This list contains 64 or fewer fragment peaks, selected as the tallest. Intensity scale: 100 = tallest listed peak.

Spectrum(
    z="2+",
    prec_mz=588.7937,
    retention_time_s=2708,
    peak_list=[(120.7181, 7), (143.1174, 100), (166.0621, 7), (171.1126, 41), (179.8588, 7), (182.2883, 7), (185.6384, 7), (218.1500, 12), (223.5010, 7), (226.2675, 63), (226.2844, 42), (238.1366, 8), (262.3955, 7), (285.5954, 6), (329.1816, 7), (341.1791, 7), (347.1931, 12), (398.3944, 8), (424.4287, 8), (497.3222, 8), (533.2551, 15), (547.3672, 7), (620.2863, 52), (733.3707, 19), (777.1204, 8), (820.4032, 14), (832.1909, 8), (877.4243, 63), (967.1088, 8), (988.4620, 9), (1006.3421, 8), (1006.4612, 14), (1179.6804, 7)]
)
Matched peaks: 218.1500 = y2 +AK; 347.1931 = y3 +E; 533.2551 = y5 +AD; 620.2863 = y6 +S; 733.3707 = y7 +L; 820.4032 = y8 +S; 877.4243 = y9 +G; 1006.4612 = y10 +E; 171.1126 = b2 +GL; 329.1816 = y3-18; 988.4620 = y10-18; 143.1174 = a2
Peptide: GLEGSLSADEAK, probability 0.90
Modified residues: none; Theoretical neutral mass: 1175.5670 Da; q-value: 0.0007; Taxon: Chlamydomonas reinhardtii; Observed mass: 1175.573 Da

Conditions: Species in the dataset: Synechocystis sp. PCC 6803 and Chlamydomonas reinhardtii. The digesting enzyme was trypsin. Precursor fragmentation: HCD.